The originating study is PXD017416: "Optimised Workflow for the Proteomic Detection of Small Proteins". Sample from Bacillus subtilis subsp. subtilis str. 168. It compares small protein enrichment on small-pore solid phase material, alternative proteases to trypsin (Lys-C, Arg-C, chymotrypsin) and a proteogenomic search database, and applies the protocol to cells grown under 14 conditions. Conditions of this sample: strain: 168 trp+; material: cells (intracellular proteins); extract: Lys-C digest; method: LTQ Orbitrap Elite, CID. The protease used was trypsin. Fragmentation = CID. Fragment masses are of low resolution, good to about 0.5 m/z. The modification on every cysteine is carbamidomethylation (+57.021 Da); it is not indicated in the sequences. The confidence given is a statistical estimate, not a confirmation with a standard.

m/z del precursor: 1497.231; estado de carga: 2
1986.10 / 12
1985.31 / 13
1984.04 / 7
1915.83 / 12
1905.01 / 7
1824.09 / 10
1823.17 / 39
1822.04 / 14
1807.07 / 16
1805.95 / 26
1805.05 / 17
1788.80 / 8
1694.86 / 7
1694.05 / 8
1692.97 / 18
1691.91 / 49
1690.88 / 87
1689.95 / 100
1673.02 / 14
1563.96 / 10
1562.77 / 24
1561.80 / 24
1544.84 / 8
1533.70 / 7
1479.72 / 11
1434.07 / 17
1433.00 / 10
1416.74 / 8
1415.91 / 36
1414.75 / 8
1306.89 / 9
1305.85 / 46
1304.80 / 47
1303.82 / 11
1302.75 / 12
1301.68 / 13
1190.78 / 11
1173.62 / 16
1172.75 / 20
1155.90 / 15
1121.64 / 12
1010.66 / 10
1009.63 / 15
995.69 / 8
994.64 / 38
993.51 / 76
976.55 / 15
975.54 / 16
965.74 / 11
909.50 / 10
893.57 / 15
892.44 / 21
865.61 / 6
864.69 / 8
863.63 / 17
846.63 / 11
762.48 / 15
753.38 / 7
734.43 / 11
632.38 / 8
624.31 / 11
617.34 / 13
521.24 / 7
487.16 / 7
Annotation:
- y5, 624.31
- b5, 632.38
- y6-H2O, 734.43
- b6-NH3, 762.48
- y7-NH3, 863.63
- b7, 892.44
- b7 iso1, 893.57
- a8, 965.74
- b8-H2O, 975.54
- b8, 993.51
- b8 iso1, 994.64
- y8, 1009.63
- y8 iso1, 1010.66
- b19++, 1121.64
- b10-NH3 or y9, 1172.75
- y10, 1301.68
- y10 iso1, 1302.75
- b11, 1304.80
- b11 iso1, 1305.85
- y11, 1414.75
- b13, 1433.00
- y12-NH3, 1544.84
- y12, 1561.80
- y12 iso1, 1562.77
- y14, 1689.95
- y14 iso1, 1690.88
- y15 or b16-NH3, 1805.05
- b16, 1822.04
- y17-NH3, 1984.04
- b17, 1985.31
Sequence: KFNIEFITPVDGAFLEYEQQSENFK (99%)
Modified residues: none
Intensity explained: 61%